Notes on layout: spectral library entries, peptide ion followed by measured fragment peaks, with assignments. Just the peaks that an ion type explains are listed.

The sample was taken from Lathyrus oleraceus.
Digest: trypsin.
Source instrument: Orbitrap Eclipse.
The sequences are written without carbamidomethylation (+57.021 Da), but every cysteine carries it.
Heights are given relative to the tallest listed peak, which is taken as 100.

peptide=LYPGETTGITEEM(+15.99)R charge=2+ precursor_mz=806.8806
136.075	68	immonium Y
249.160	79	a2
284.124	92	int(PGE)
385.172	39	int(PGET)
451.198	19	y3
617.290	31	y5-CH4SO
636.807	51	y12-CH4SO²⁺
668.806	100	y12²⁺
681.288	69	y5
787.395	39	y7-CH4SO
788.397	40	y7-CH4SO M+1
851.392	71	y7
888.441	36	y8-CH4SO
889.445	38	y8-CH4SO M+1
952.439	44	y8
989.491	29	y9-CH4SO
1053.487	39	y9
1175.552	23	y11-CH4SO
1239.548	25	y11
1272.604	24	y12-CH4SO
Assignment confidence: firm, 99%